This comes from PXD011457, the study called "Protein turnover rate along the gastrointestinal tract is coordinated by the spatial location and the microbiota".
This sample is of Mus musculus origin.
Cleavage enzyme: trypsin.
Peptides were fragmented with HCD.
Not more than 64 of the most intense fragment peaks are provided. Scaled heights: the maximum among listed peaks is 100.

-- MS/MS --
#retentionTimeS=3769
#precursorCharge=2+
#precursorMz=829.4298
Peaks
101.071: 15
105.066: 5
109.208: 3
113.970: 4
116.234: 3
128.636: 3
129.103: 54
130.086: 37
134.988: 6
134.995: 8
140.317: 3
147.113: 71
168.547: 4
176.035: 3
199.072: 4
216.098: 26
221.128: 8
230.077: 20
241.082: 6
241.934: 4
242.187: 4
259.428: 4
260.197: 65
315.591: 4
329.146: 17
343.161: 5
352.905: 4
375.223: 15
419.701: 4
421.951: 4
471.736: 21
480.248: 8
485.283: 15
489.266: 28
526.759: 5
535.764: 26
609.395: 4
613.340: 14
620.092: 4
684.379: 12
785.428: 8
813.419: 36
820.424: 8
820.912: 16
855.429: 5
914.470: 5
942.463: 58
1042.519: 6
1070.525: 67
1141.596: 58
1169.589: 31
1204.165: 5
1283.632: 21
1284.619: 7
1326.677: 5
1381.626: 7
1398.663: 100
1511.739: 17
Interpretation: SQLRQAEEQVNDLK
Certainty: 99%
Other contenders: nothing close
Modifications: none
Formula: C68H116N22O26
Monoisotopic mass: 1656.8431 Da
Mass error: +1.2 ppm
Explained intensity: 88%
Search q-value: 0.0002
Source protein: Nucleoprotein TPR (Tpr, F6ZDS4)
Neutral mass: 1656.845 Da
Annotation: immonium Q (101.071), y1-H2O (129.103), y1-NH3 (130.086), y1 (147.113), b2-NH3 (199.072), b2 (216.098), internal ND (230.077), y2-H2O (242.187), y2 (260.197), internal QAE (329.146), internal NDL (343.161), y3 (375.223), b8++ (471.736), b4 (485.283), y4 (489.266), b9-H2O++ (526.759), b9++ (535.764), b5 (613.340), b6 (684.379), a7 (785.428), b7 (813.419), precursor-H2O++ (820.424), precursor-NH3++ (820.912), a8 (914.470), b8 (942.463), b9 (1070.525), a10 (1141.596), b10 (1169.589), b11 (1283.632), b12-NH3 (1381.626), b12 (1398.663), b13 (1511.739)